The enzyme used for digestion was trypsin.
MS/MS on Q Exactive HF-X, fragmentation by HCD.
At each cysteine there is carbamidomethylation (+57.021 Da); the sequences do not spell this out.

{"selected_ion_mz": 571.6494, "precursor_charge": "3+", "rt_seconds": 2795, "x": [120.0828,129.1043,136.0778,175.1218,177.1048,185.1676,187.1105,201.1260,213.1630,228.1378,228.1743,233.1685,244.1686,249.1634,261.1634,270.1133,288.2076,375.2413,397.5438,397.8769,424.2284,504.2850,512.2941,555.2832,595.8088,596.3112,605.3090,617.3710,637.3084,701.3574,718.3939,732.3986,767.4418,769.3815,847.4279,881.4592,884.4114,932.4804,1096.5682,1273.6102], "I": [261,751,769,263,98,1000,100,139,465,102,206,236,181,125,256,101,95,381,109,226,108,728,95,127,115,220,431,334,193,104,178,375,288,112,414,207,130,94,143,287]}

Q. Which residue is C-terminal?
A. R, arginine.

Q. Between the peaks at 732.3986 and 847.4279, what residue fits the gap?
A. The gap is 115.0293, which matches aspartate (D), residue mass 115.0269.

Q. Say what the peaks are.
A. 175.1218 is y1+, 288.2076 is y2+, 375.2413 is y3+, 504.2850 is y4+, 617.3710 is y5+, 732.3986 is y6+, 847.4279 is y7+, 1273.6102 is y11+, 637.3084 is y11++, 701.3574 is y12++, 213.1630 is b2+, 767.4418 is b7+, 1096.5682 is b10+, 185.1676 is a2+, 201.1260 is int(SI), 228.1743 is int(VK)

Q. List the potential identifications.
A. VIVKPDDVDDLESIR (firm, 99%)

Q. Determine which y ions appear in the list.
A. y1, y2, y3, y4, y5, y6, y7, y11 and y12.